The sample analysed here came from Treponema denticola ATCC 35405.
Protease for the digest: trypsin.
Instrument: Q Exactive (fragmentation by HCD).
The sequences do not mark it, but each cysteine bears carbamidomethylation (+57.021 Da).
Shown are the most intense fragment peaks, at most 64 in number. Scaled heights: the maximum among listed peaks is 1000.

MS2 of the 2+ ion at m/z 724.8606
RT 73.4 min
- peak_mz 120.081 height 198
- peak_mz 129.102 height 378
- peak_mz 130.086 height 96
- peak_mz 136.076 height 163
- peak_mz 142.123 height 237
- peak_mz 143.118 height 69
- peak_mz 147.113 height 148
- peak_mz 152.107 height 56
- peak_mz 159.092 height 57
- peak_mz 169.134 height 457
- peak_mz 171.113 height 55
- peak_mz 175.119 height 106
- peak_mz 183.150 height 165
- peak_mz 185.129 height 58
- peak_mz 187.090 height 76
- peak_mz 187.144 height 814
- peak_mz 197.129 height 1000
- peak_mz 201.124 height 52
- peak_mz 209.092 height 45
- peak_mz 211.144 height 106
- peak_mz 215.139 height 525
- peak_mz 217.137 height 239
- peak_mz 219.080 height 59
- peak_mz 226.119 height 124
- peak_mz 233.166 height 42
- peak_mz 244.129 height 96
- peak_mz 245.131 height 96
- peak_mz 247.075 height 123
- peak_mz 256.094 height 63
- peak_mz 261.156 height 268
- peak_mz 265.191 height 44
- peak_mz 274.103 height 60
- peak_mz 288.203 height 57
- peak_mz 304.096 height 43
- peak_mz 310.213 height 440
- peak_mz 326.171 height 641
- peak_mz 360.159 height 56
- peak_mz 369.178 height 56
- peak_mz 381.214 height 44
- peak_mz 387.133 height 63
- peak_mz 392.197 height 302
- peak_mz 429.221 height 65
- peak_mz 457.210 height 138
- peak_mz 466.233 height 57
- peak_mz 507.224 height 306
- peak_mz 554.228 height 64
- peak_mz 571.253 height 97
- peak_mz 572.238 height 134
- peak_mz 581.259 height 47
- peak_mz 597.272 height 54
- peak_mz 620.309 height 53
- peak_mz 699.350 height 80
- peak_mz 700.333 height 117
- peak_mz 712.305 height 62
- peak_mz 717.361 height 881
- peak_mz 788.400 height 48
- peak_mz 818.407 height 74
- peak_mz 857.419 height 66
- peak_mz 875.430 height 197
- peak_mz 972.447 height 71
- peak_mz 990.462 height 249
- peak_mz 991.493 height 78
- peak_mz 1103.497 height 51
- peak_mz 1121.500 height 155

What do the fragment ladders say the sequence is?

Taking the precursor at m/z 724.8606 with its charge of 2+, we get a neutral mass of 1447.707 Da.

y series, C-terminal end first, starting from the mass of water plus a proton (19.018):
y1 147.113: +128.095 = K
y2 261.156: +114.043 = N
y3 392.197: +131.041 = M
y4 507.224: +115.027 = D
y5 620.309: +113.085 = L/I
y6 717.361: +97.052 = P
y7 818.407: +101.046 = T
y8 875.430: +57.023 = G
y9 990.462: +115.032 = D
y10 1121.500: +131.038 = M
Remaining mass between the last y ion and MH+: 327.21 = residues not identified by this step

These singly charged ions give only part of the sequence: [327.21 Da]MDGTPLDMNK. Mass does not tell L from I, so L stands for either.

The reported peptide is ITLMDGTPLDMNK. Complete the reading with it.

327.21 Da is ITL, whose residues add up to 327.216.
Peptide mass: 1447.705 Da (calculated).

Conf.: 99%
Ions assigned:
mz,ion
197.129,b2-H2O
717.361,y6
187.144,a2
326.171,int PLD
215.139,b2
310.213,b3-H2O
129.102,y1-H2O
507.224,y4
392.197,y3
261.156,y2
990.462,y9
217.137,int LM-CO
875.430,y8
183.150,int PL-CO
1121.500,y10
147.113,y1
457.210,int PLDM
247.075,int MD
700.333,y6-NH3
211.144,int PL
571.253,int PLDMN
130.086,y1-NH3
244.129,y2-NH3
245.131,int LM
699.350,y6-H2O
818.407,y7
972.447,y9-H2O
857.419,y8-H2O
256.094,int DGT-H2O
274.103,int DGT
219.080,int MD-CO
360.159,int LMD
620.309,y5
1103.497,y10-H2O
304.096,int MDG